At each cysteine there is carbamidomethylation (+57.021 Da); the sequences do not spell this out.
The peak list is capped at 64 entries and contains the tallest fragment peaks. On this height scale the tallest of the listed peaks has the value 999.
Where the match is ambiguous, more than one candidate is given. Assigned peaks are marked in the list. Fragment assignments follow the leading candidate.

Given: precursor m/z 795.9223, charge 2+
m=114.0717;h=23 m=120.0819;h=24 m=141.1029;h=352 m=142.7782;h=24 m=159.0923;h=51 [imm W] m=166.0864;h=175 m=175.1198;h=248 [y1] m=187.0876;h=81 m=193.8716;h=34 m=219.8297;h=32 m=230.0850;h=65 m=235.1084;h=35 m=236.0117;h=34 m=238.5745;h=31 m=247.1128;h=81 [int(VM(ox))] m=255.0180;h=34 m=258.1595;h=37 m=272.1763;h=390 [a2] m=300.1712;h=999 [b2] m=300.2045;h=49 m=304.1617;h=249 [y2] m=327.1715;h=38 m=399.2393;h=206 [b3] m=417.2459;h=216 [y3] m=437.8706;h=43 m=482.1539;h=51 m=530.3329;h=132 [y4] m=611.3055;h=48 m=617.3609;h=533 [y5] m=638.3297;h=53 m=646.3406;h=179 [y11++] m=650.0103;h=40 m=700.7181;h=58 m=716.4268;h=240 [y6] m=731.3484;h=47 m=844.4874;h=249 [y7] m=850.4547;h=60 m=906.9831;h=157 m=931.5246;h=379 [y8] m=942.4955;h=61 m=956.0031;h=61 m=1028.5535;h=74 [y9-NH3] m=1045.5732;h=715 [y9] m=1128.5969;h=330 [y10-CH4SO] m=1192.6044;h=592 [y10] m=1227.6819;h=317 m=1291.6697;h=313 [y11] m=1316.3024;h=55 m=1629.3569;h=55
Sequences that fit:
- LWVM(ox)NSQVSLIER	99%
Mods: oxidation on M4
Precursor mass error: +4.1 ppm
Matched intensity: 74%
Protein: Leucine-rich repeat-containing protein 4 (LRRC4, Q9HBW1)
Protein positions: 247-259
Observed mass: 1589.830 Da

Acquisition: The analysed material came from Homo sapiens. For digestion, trypsin was used. Fragmented by HCD.